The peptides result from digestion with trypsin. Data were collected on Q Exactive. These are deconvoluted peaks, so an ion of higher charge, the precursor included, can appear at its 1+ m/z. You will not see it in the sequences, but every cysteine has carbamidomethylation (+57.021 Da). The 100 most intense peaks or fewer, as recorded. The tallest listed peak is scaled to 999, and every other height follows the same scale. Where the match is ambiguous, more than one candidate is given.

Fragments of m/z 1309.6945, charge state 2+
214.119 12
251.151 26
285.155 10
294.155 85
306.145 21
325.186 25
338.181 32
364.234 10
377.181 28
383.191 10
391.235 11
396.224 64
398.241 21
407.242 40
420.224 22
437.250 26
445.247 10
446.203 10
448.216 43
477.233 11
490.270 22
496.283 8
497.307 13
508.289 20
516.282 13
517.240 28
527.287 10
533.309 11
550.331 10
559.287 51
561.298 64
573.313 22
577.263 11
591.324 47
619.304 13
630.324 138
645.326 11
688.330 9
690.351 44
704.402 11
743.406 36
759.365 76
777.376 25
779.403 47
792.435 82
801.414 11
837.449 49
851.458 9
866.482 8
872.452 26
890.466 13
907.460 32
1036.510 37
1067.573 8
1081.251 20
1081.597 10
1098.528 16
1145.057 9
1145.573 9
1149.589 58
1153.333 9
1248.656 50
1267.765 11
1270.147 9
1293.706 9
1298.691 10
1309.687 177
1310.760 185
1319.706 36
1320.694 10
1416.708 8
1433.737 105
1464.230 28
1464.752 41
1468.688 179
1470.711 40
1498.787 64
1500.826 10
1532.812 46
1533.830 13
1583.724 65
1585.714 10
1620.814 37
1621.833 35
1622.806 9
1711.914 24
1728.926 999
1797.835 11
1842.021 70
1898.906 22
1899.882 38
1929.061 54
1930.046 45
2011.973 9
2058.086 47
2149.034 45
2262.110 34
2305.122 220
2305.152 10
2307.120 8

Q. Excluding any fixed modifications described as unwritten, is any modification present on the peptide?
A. The answer is no.

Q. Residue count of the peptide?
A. A total of 24 residues.

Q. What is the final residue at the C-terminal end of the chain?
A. Arginine, written R.

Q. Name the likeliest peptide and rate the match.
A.
- AAAYALESLPVVNAVIEDNQIVYR | confident, 99%

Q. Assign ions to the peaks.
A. 214.12 is b3; 285.16 is internal-VNA; 306.15 is internal-AAY; 338.18 is y2; 377.18 is b4; 398.24 is internal-NAVI; 420.22 is y3-17; 437.25 is y3; 448.22 is b5; 477.23 is internal-YALE; 533.31 is y4-17; 550.33 is y4; 561.30 is b6; 690.35 is b7; 759.37 is b8-18; 777.38 is b8; 792.44 is y6; 872.45 is b9-18; 890.47 is b9; 907.46 is y7; 1036.51 is y8; 1149.59 is y9; 1248.66 is y10; 1309.69 is precursor^2+; 1319.71 is y11; 1416.71 is y12-17; 1433.74 is y12; 1532.81 is y13; 1711.91 is b17; 1728.93 is y15; 1842.02 is y16; 1929.06 is y17; 2058.09 is y18

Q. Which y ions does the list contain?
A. y2, y3, y4, y6, y7, y8, y9, y10, y11, y12, y13, y15, y16, y17 and y18.

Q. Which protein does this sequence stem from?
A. Dihydrolipoyllysine-residue succinyltransferase component of 2-oxoglutarate dehydrogenase complex, mitochondrial (NEMVEDRAFT_v1g228101, A7RIS0), residues 28 to 51.

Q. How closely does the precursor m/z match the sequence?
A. Referenced to the computed m/z of 1309.6949, the error is -0.3 ppm.

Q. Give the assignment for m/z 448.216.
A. The ion b5 accounts for m/z 448.216: the first 5 residues (AAAYA), charge 1+.